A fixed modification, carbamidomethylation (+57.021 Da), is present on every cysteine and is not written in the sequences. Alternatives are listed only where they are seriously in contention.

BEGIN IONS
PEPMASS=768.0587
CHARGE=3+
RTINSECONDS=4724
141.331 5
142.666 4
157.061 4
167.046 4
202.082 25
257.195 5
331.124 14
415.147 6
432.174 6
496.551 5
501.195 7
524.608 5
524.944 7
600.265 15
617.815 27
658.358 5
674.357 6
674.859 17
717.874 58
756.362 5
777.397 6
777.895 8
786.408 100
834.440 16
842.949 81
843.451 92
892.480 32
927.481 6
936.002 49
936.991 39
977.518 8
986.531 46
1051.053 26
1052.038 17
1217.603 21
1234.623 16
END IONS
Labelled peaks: 202.08: b2, 331.12: b3, 415.15: b4-NH3, 432.17: b4, 501.20: b5-H2O, 600.27: b6-H2O, 617.82: y10^2+, 674.36: y11^2+, 717.87: y12^2+, 777.40: y13-H2O^2+, 777.90: y13-NH3^2+, 786.41: y13^2+, 834.44: y14-NH3^2+, 842.95: y14^2+, 843.45: y14^2+ iso1, 892.48: y15^2+, 927.48: y16-NH3^2+, 936.00: y16^2+, 977.52: y17-H2O^2+, 986.53: y17^2+, 1051.05: y18^2+, 1217.60: y10-NH3, 1234.62: y10
Peptide candidates:
#1 SNETSVIHSLPFGEQTFRPR (strong, 90%)
Formula: C101H156N30O32; Calculated mass: 2301.1502 Da; Mass error: +1.8 ppm; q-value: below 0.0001; Protein: Paternally-expressed gene 3 protein (PEG3, Q9GZU2); Location: 946-965

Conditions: Sample source (organism): Homo sapiens. Conditions of this sample: strain: HepG2; material: cell lysate; extract: anti-Flag pull-down; time: 24 h after adenovirus. The proteins underwent trypsin digestion. Instrument: Orbitrap Fusion, HCD.